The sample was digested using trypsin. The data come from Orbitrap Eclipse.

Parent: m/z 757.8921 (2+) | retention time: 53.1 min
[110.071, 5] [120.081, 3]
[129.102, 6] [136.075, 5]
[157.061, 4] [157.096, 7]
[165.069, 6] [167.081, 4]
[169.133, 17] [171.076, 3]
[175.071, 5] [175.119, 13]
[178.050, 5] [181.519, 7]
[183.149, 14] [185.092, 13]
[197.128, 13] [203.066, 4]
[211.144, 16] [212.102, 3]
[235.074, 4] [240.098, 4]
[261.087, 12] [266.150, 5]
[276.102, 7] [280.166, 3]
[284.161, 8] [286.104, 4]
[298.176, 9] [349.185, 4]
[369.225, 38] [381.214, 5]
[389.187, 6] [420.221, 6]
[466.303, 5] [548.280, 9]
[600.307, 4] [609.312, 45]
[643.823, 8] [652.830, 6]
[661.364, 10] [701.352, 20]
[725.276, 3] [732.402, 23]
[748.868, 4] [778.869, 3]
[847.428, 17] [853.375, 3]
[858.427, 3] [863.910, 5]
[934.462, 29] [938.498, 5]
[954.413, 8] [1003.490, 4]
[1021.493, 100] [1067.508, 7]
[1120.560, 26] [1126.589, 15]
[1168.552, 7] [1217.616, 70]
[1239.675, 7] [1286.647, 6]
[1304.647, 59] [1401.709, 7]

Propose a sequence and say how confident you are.
LPSPVSSDALQASSR
Probability correct: 0.99

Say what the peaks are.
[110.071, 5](?) [120.081, 3](?)
[129.102, 6](?) [136.075, 5](?)
[157.061, 4](internal SS-H2O) [157.096, 7](internal PS-CO)
[165.069, 6](?) [167.081, 4](internal PS-H2O)
[169.133, 17](internal PV-CO) [171.076, 3](?)
[175.071, 5](internal SS) [175.119, 13](y1)
[178.050, 5](?) [181.519, 7](?)
[183.149, 14](a2) [185.092, 13](internal PS)
[197.128, 13](internal PV) [203.066, 4](internal SD)
[211.144, 16](b2) [212.102, 3](?)
[235.074, 4](?) [240.098, 4](?)
[261.087, 12](?) [266.150, 5](internal SPV-H2O)
[276.102, 7](?) [280.166, 3](b3-H2O)
[284.161, 8](internal SPV) [286.104, 4](?)
[298.176, 9](b3) [349.185, 4](y3)
[369.225, 38](?) [381.214, 5](internal PSPV)
[389.187, 6](?) [420.221, 6](y4)
[466.303, 5](?) [548.280, 9](y5)
[600.307, 4](y12-H2O++) [609.312, 45](y12++)
[643.823, 8](y13-H2O++) [652.830, 6](y13++)
[661.364, 10](y6) [701.352, 20](y14++)
[725.276, 3](?) [732.402, 23](y7)
[748.868, 4](?) [778.869, 3](?)
[847.428, 17](y8) [853.375, 3](?)
[858.427, 3](?) [863.910, 5](?)
[934.462, 29](y9) [938.498, 5](?)
[954.413, 8](?) [1003.490, 4](y10-H2O)
[1021.493, 100](y10) [1067.508, 7](?)
[1120.560, 26](y11) [1126.589, 15](?)
[1168.552, 7](?) [1217.616, 70](y12)
[1239.675, 7](?) [1286.647, 6](y13-H2O)
[1304.647, 59](y13) [1401.709, 7](y14)

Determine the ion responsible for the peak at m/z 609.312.
At m/z 609.312: y12++, corresponding to the last 12 residues (PVSSDALQASSR), charge 2+.

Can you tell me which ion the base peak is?
The signal at m/z 1021.493 corresponds to y10, namely the last 10 residues (SSDALQASSR), charge 1+.

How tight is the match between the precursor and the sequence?
Theoretical m/z = 757.8941, thus error = -2.6 ppm.